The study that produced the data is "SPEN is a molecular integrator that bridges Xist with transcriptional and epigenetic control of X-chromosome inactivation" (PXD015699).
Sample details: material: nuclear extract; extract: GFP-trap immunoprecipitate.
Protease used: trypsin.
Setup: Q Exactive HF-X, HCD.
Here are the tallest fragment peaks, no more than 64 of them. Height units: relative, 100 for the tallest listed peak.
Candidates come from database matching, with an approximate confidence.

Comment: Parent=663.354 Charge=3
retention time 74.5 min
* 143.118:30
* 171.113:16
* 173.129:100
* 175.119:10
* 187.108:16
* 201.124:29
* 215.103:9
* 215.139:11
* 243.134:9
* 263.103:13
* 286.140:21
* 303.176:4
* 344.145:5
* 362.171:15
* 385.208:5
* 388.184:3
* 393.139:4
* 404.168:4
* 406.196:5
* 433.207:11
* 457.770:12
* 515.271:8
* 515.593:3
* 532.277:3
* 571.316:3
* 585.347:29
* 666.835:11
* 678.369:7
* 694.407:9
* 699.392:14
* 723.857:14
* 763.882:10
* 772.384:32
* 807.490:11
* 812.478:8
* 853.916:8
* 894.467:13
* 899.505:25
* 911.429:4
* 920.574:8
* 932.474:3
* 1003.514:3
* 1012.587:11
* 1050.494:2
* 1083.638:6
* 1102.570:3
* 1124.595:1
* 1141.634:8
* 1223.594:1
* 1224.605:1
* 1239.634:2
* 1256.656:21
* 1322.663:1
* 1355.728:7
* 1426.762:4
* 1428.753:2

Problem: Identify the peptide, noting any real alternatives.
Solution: TVFDVAVDELSLNPGKQR (99%)

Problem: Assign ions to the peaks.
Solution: int. VA-CO 143.118, int. VA 171.113, a2 173.129, y1 175.119, int. DV-CO 187.108, b2 201.124, int. DV 215.103, int. FD 263.103, int. DVA 286.140, y2 303.176, int. VDE 344.145, int. VFD 362.171, int. DVAV 385.208, int. FDVA 433.207, y10++ 571.316, y5 585.347, y12++ 678.369, y6 699.392, y7 812.478, y16++ 894.467, y8 899.505, y9 1012.587, y10-NH3 1124.595, y10 1141.634, y11-NH3 1239.634, y11 1256.656, y12 1355.728, y13 1426.762
Probably co-isolated: ELYLLFRPFK [z=2] - b2 243.134, b3 406.196, y5 694.407, y6 807.490, y7 920.574, y8 1083.638